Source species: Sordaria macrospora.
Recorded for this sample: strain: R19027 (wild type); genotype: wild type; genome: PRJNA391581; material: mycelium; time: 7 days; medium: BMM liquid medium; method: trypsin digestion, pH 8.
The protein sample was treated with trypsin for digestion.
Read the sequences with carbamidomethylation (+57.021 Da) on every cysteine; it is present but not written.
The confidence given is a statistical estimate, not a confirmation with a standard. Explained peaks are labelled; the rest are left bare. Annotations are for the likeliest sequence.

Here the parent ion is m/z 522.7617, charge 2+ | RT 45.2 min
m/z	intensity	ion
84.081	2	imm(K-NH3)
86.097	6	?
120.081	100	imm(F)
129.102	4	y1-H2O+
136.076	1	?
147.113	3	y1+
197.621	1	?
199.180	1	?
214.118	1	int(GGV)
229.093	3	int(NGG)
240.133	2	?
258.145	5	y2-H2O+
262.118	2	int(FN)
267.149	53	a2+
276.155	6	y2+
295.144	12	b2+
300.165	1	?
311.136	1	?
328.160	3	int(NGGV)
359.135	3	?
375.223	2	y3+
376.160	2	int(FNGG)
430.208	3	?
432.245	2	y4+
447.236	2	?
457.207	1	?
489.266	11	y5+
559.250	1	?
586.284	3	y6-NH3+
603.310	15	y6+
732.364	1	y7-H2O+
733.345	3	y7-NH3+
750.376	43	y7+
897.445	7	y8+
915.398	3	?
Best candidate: FFFNGGVEK (99%)
Elemental formula: C51H69N11O13; Theoretical neutral mass: 1043.5076 Da; Precursor error: +1.2 ppm; Intensity explained: 91%; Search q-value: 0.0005; Protein match: 2,3-bisphosphoglycerate-independent phosphoglycerate mutase (SMACR_03693, A0A8S9A4J1); Organism: Sordaria macrospora; Precursor neutral mass: 1043.509 Da; Specificity: one end was not made by the enzyme